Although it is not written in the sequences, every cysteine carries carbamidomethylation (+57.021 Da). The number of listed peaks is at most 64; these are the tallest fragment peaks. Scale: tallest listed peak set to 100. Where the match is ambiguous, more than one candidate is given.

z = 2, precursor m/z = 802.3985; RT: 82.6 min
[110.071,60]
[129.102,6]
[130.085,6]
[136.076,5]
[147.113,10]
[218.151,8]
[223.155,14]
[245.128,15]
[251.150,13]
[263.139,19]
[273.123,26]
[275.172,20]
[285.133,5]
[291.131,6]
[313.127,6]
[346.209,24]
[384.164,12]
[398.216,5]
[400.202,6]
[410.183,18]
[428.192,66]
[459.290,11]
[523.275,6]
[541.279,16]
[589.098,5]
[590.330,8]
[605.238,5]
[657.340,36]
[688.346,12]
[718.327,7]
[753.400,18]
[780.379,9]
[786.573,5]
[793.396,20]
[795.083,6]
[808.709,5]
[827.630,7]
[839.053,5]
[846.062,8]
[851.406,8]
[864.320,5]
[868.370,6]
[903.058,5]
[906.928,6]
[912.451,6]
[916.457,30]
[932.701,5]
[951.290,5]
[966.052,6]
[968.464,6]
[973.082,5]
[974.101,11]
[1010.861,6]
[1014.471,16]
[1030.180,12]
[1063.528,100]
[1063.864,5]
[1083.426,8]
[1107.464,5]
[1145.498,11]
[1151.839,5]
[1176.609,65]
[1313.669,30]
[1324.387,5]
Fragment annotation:
y9	1063.528
b3	428.192
y10	1176.609
imm(H)	110.071
y11²⁺	657.340
y8	916.457
y11	1313.669
b2-H2O	273.123
y4	346.209
precursor-H2O²⁺	793.396
y3	275.172
a2	263.139
b3-H2O	410.183
y7	753.400
b4	541.279
b7	1014.471
int HI-CO	223.155
int HI	251.150
b5	688.346
b8	1145.498
y5	459.290
y1	147.113
y2	218.151
y6	590.330
b6	851.406
y1-H2O	129.102
y1-NH3	130.085
b2	291.131
a3	400.202
imm(Y)	136.076
int FH	285.133
int FHI	398.216
Hits: {"[Acetyl]-TFHIFYYMIAGAK": "99%"}
Modified residues: acetylation on the N-terminus
Precursor error: -5.0 ppm
Intensity explained: 76%
Bonds covered: 11 of 12
Protein: Myosin-11 (MYH11, P35749)
Neutral mass: 1602.782 Da

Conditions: Organism of origin: Homo sapiens. Proteins were subjected to digestion with trypsin. Note that fragmentation was by HCD.